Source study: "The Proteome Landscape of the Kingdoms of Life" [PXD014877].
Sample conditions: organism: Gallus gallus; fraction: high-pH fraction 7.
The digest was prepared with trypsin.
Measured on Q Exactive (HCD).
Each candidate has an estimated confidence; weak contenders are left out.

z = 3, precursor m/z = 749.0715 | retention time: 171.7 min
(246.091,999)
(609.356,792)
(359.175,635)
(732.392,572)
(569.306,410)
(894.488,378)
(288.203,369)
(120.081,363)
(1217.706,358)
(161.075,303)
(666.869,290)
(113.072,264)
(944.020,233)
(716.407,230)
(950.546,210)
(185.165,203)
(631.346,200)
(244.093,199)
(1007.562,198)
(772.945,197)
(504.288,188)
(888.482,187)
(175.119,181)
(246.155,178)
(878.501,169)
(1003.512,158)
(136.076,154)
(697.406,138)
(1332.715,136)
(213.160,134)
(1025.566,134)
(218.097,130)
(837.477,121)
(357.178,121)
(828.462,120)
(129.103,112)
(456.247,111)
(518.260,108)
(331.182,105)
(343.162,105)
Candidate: (+57.02)-MGLVDQLVDPLGPGVKPPEAR, probability 0.65 / M(+57.02)GLVDQLVDPLGPGVKPPEAR, probability 0.05
The doubt is over which residue is modified.
Assigned peaks (first sequence):
175.12 → y1+
246.16 → y2+
569.31 → y5+
697.41 → y6+
950.55 → y9+
1007.56 → y10+
504.29 → y10++
1217.71 → y12+
609.36 → y12++
666.87 → y13++
716.41 → y14++
772.95 → y15++
894.49 → y17++
944.02 → y18++
246.09 → b2+
359.18 → b3+
828.46 → y16-NH3++
161.08 → a1+
218.10 → a2+
331.18 → a3+
185.17 → internal LV-CO
213.16 → internal LV
244.09 → internal DQ
343.16 → internal VDQ
357.18 → internal DQL
456.25 → internal LVDQ